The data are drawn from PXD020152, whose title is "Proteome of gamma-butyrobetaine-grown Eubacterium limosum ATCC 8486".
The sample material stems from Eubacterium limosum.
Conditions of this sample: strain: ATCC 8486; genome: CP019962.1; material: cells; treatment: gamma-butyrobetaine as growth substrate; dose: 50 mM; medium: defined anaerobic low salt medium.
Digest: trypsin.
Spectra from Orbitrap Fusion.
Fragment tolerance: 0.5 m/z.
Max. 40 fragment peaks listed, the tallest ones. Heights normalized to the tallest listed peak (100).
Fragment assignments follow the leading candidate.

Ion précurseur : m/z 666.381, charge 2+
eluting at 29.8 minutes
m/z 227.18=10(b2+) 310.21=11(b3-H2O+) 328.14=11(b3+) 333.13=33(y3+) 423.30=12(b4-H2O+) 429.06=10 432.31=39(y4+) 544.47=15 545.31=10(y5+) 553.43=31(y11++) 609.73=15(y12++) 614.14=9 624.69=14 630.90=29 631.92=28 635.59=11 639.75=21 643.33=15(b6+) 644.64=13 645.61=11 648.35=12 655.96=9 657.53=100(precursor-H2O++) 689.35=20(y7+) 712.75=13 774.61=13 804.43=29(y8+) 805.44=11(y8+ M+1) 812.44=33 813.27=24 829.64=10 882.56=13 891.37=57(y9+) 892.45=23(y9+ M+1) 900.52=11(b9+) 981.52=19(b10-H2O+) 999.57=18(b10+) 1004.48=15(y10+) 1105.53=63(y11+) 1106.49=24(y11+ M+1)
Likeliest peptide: IITLSDGSIVGTR
Estimated confidence: almost certain
Monoisotopic mass: 1330.7456 Da | Matched intensity: 67% | Bonds covered: 9 of 12 | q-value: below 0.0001 | Protein: ABC transporter ATP-binding protein (B2M23_15265, A0AAC9QVK0) | Residues: 216-228 | Order not shown by the fragments: G7-S8, G11-R13